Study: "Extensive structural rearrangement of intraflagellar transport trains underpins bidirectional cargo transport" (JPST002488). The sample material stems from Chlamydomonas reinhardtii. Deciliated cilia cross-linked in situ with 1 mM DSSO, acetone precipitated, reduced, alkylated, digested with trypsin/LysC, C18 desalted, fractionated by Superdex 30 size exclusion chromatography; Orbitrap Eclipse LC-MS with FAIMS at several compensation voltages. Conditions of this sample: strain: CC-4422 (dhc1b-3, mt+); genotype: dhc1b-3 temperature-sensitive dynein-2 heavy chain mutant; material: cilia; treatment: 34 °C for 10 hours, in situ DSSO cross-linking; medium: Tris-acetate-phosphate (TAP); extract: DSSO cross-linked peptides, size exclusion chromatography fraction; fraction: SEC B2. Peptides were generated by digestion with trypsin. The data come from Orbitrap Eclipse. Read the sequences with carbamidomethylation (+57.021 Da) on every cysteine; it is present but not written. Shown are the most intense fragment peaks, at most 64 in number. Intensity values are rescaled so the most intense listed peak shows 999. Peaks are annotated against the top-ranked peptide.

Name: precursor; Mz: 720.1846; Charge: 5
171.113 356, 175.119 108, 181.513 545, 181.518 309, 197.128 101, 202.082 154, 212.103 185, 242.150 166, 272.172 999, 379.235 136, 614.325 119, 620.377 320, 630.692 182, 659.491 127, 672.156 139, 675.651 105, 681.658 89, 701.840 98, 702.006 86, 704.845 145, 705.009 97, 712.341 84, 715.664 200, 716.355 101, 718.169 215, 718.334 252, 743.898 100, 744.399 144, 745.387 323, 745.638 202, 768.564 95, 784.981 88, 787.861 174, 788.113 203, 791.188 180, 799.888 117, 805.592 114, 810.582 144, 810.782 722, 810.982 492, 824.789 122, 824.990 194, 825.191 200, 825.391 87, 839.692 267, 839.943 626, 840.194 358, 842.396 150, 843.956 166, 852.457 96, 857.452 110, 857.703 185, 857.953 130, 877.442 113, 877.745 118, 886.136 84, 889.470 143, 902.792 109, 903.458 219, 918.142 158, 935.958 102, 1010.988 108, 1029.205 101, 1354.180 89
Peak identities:
ion	m/z
b2	171.113
y1	175.119
b3	242.150
y2	272.172
y6	614.325
b7	620.377
y27(3+)	918.142
Peptide call: GLAPPALPQSDAPNVAAEKPKKAEVVESTSGGLDPR
Confidence: low, 60%